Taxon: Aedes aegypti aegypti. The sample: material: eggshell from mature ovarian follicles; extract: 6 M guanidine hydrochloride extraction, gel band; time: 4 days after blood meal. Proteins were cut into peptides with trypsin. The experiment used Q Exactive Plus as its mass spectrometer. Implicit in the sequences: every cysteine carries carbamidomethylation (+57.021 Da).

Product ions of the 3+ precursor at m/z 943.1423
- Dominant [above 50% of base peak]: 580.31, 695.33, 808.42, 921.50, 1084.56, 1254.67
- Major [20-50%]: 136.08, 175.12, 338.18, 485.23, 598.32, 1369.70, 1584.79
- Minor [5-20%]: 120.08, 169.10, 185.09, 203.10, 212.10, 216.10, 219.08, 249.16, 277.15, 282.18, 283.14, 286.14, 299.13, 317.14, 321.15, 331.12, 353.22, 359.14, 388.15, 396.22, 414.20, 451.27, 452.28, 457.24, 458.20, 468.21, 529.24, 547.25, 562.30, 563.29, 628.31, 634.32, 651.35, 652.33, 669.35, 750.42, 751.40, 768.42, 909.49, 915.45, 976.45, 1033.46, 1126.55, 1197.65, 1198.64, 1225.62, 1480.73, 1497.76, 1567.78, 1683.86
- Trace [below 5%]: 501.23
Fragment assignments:
136.08,imm. Y
169.10,PA internal
175.12,y1
185.09,b2-H2O
203.10,b2
212.10,NP internal
216.10,TN internal
219.08,M(+15.99)A internal
249.16,LY-CO internal
277.15,LY internal
282.18,PAI internal
283.14,NPA internal
286.14,DGL internal
299.13,b3-H2O
317.14,b3
321.15,y2-NH3
331.12,SQD internal
338.18,y2
353.22,PAIA internal
388.15,SQDG internal
396.22,NPAI internal
414.20,b4
451.27,y3
452.28,PAIAV internal
457.24,a5
468.21,b5-NH3
485.23,b5
562.30,y4-H2O
563.29,y4-NH3
580.31,y4
598.32,b6
651.35,b7-H2O
652.33,b7-NH3
669.35,b7
695.33,y5
750.42,b8-H2O
751.40,b8-NH3
768.42,b8
808.42,y6
915.45,b9
921.50,y7
1084.56,y8
1126.55,b12-H2O
1197.65,y9
1225.62,b13-H2O
1254.67,y10
1369.70,y11
1480.73,y12-NH3
1497.76,y12
1584.79,y13
1683.86,y14
Candidate sequences:
1) TTNPAIAVM(+15.99)AGTVSQDGLYLLDELYR: 0.99
PTMs: oxidation on M9
Calculated monoisotopic mass: 2826.4110 Da
Precursor error: -2.1 ppm
Explained intensity: 91%
Backbone bonds with an ion: 22 of 25
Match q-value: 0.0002